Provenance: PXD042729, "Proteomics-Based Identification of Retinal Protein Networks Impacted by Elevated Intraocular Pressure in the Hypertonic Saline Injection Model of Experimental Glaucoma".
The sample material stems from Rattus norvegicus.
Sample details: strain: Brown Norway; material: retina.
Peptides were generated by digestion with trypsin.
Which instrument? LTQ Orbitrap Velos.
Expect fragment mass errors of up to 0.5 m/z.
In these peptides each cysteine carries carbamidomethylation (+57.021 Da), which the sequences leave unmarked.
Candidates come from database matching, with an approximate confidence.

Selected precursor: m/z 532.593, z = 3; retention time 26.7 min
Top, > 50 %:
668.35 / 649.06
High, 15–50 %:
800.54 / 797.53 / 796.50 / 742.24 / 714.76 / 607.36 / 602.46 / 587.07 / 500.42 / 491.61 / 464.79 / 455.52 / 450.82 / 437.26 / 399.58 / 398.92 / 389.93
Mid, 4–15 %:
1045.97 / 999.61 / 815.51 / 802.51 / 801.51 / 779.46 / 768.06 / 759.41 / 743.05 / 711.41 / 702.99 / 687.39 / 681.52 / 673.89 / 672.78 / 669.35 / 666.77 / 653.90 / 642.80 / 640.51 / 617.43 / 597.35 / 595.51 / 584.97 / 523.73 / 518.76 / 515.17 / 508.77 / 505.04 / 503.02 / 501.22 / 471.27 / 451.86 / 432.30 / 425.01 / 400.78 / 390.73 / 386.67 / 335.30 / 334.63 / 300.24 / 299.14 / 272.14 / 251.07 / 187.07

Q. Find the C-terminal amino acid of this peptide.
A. Arginine, symbol R.

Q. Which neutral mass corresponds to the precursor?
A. From (m/z − 1.00728) × 3 we get 1594.757 Da.

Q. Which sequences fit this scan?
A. LWKDSGIQACFDR
Certainty: very high, 99%
Competing matches: none

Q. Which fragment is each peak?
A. 300.24 b2 | 389.93 y6-H2O++ | 398.92 y6++ | 437.26 y3 | 455.52 y7++ | 464.79 b8++ | 500.42 b9++ | 584.97 y10++ | 597.35 y4 | 602.46 a5 | 649.06 y11++ | 653.90 b11++ | 668.35 y5 | 669.35 y5 isotope | 687.39 b6 | 711.41 b12++ | 742.24 y12++ | 796.50 y6 | 800.54 b7 | 801.51 b7 isotope | 999.61 b9

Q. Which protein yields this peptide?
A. RCG26094, isoform CRA_b (rCG_26094, A6I2Z8), residues 126 to 138; it is shared, with other genes numbering 1.

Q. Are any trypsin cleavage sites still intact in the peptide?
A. The chain stayed uncut after K3, which makes 1.